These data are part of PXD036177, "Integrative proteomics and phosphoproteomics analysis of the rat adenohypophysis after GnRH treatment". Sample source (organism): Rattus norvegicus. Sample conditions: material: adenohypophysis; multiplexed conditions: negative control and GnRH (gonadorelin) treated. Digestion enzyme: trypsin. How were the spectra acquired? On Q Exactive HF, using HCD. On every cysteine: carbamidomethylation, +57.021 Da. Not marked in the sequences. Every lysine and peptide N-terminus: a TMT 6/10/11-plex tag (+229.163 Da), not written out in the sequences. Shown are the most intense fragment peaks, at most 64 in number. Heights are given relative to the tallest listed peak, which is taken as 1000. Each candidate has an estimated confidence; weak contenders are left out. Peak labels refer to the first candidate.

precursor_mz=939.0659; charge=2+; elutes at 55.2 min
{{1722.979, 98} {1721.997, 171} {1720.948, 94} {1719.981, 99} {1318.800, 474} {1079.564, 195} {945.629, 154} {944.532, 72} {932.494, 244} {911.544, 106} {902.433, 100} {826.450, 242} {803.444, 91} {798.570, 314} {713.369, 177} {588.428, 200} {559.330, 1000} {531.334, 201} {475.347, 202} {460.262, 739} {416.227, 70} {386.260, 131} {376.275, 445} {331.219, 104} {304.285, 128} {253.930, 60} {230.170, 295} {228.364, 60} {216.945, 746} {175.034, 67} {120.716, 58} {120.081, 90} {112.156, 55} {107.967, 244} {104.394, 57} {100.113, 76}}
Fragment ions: y(1) (376.275), y(2) (475.347), y(3) (588.428), y(5) (798.570), y(6) (945.629), y(9) (1318.800), b(1) (331.219), b(2) (460.262), b(3) (559.330), b(5) (803.444), b(6) (932.494), b(7) (1079.564), a(3) (531.334), immonium F (120.081), intact tag (230.170)
Call: TEVPFEFPLLVK (very high)
Modifications: only the fixed ones
Formula: C86[13C]8H147N15[15N]2O22
Calculated mass: 1876.1116 Da
Share of listed intensity explained: 62%
Bonds covered: 9 of 11
Order not shown by the fragments: P4-F5, P8-L9